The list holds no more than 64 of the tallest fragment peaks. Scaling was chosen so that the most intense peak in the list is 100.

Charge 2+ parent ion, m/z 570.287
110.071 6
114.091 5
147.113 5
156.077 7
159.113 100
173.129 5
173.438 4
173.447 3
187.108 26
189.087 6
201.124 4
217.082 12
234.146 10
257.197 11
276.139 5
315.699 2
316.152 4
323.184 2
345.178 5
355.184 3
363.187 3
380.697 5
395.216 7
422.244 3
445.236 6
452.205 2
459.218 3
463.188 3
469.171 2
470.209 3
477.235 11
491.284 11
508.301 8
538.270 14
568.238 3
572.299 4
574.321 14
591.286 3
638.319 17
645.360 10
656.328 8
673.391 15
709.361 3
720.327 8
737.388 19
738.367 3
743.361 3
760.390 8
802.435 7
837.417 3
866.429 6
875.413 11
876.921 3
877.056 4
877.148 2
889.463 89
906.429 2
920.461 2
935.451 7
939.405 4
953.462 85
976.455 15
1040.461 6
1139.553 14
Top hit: SVSEVM[+15.9949]KESK
Est. probability: 0.99
Other possibilities: none
Mods: oxidation on M6
Chemical formula: C46H82N12O19S
Theoretical neutral mass: 1138.5540 Da
Backbone bonds with an ion: 8 of 9
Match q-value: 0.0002
Source protein: MICOS complex subunit MIC60 (IMMT, Q16891)
Residues: 113-122
Species: Homo sapiens
Measured neutral mass: 1138.559 Da
Order taken from the database: S1-V2
Peak labels:
110.071 6 n/a
114.091 5 n/a
147.113 5 y1
156.077 7 n/a
159.113 100 a2
173.129 5 n/a
173.438 4 n/a
173.447 3 n/a
187.108 26 b2
189.087 6 internal SE-CO
201.124 4 n/a
217.082 12 internal SE
234.146 10 y2
257.197 11 n/a
276.139 5 internal M[+15.9949]K
315.699 2 n/a
316.152 4 internal VSE
323.184 2 n/a
345.178 5 y3-H2O
355.184 3 n/a
363.187 3 y3
380.697 5 n/a
395.216 7 n/a
422.244 3 n/a
445.236 6 y8-CH4SO++
452.205 2 n/a
459.218 3 n/a
463.188 3 internal SEVM[+15.9949]
469.171 2 n/a
470.209 3 n/a
477.235 11 y8++
491.284 11 y4
508.301 8 n/a
538.270 14 n/a
568.238 3 n/a
572.299 4 n/a
574.321 14 y5-CH4SO
591.286 3 n/a
638.319 17 y5
645.360 10 n/a
656.328 8 n/a
673.391 15 y6-CH4SO
709.361 3 n/a
720.327 8 n/a
737.388 19 y6
738.367 3 n/a
743.361 3 n/a
760.390 8 n/a
802.435 7 y7-CH4SO
837.417 3 n/a
866.429 6 y7
875.413 11 n/a
876.921 3 n/a
877.056 4 n/a
877.148 2 n/a
889.463 89 y8-CH4SO
906.429 2 b8
920.461 2 n/a
935.451 7 y8-H2O
939.405 4 n/a
953.462 85 y8
976.455 15 n/a
1040.461 6 n/a
1139.553 14 n/a

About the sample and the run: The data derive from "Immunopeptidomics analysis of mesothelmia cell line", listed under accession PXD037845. The sample was obtained from Homo sapiens. Note that the peptides were measured with no protease digestion. Acquired on Orbitrap Fusion.